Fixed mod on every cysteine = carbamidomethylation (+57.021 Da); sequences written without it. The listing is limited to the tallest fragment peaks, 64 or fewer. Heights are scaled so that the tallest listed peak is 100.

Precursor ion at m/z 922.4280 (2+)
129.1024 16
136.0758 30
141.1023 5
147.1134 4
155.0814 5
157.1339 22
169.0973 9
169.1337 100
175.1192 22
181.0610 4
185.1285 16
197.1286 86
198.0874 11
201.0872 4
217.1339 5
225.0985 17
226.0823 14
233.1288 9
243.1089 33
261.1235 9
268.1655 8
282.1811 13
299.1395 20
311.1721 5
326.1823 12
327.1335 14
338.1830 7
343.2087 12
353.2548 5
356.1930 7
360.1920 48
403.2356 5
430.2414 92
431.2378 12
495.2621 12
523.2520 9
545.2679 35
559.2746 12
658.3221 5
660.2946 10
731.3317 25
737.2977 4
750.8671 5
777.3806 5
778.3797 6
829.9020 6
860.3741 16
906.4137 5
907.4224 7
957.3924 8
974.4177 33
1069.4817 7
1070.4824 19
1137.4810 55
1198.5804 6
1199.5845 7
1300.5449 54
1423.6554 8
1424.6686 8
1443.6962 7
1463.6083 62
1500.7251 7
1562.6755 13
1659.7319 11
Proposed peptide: IAPVYYYNEADDSPAR, probability 99%
Modifications: none; Calculated mass: 1842.8424 Da; Precursor mass error: -0.5 ppm; Share of listed intensity explained: 74%; Backbone bonds with an ion: 13 of 15; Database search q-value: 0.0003; Protein: Zinc metalloprotease (TDE_2341, Q73K79); Protein's organism: Treponema denticola; Precursor neutral mass: 1842.841 Da
Labelled peaks: immonium Y = 136.08, int(AP-CO) = 141.10, a_2 = 157.13, int(AP) = 169.10, int(PV-CO) = 169.13, y_1 = 175.12, b_2 = 185.13, int(PV) = 197.13, int(EA) = 201.09, int(APV) = 268.17, b_3 = 282.18, int(YY-CO) = 299.14, y_3-NH3 = 326.18, int(YY) = 327.13, y_3 = 343.21, int(PVY) = 360.19, y_4 = 430.24, int(PVYY) = 523.25, y_5 = 545.27, y_6 = 660.29, y_7 = 731.33, y_8 = 860.37, y_9-NH3 = 957.39, y_9 = 974.42, y_10 = 1137.48, y_11 = 1300.54, y_12 = 1463.61, y_13 = 1562.68, y_14 = 1659.73

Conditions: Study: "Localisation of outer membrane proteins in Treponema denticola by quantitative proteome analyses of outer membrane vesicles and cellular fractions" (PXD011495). The sample derives from Treponema denticola ATCC 35405. The sample: strain: ATCC 35405. Digestion protease: trypsin. Instrument: Q Exactive; fragmentation: HCD.